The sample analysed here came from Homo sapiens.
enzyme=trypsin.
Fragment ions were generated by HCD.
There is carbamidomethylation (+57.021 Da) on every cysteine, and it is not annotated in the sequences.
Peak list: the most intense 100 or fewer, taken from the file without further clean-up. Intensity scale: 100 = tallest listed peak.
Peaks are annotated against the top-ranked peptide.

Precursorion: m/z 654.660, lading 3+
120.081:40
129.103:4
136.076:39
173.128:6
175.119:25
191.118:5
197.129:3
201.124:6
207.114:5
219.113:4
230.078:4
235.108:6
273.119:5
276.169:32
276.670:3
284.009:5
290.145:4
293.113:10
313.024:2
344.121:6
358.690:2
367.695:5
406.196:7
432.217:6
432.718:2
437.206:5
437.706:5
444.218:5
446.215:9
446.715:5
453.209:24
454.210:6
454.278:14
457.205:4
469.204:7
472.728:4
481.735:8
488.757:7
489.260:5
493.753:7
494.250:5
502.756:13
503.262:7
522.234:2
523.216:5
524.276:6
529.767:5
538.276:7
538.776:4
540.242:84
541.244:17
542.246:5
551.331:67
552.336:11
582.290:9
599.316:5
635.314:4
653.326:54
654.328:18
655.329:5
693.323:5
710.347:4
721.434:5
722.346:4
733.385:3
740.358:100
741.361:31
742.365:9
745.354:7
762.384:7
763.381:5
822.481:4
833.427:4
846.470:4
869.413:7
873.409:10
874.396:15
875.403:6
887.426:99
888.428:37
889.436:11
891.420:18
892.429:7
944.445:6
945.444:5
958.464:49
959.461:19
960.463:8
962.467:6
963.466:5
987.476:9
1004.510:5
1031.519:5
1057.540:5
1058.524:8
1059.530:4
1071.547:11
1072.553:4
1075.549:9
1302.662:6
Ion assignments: 175.119 y1, 290.145 y2, 453.209 y3, 540.242 y4, 740.358 y6, 887.426 y7, 444.218 y7^2, 958.464 y8, 1071.547 y9, 599.316 b5, 762.384 b6, 891.420 b7, 446.215 b7^2, 1004.510 b8, 502.756 b8^2, 1075.549 b9, 538.276 b9^2, 273.119 y2-NH3, 522.234 y4-H2O, 523.216 y4-NH3, 635.314 y5-H2O, 722.346 y6-H2O, 869.413 y7-H2O, 469.204 b4-NH3, 235.108 b4-NH3^2, 582.290 b5-NH3, 745.354 b6-NH3, 873.409 b7-H2O, 874.396 b7-NH3, 437.206 b7-H2O^2, 987.476 b8-NH3, 493.753 b8-H2O^2, 1057.540 b9-H2O, 1058.524 b9-NH3, 529.767 b9-NH3^2, 173.128 int(SI-CO), 191.118 int(AF-CO), 201.124 int(SI), 219.113 int(AF), 293.113 int(YE), 406.196 int(LYE), 120.081 imm F, 136.076 imm Y, 437.706 b7-H2O^2 M+1, 446.715 b7^2 M+1, 454.210 y3 M+1, 494.250 b8-H2O^2 M+1, 503.262 b8^2 M+1, 538.776 b9^2 M+1, 541.244 y4 M+1, 542.246 y4 M+2, 741.361 y6 M+1, 742.365 y6 M+2, 763.381 b6 M+1, 875.403 b7-NH3 M+1, 888.428 y7 M+1, 889.436 y7 M+2, 892.429 b7 M+1, 959.461 y8 M+1, 960.463 y8 M+2, 1059.530 b9-NH3 M+1, 1072.553 y9 M+1
ID: QNKDLYELAFSISYDR, 99%
Modified residues: none
Monoisotopic mass: 1960.9531 Da
Cleavages seen: 10 of 15
Neutral mass: 1960.958 Da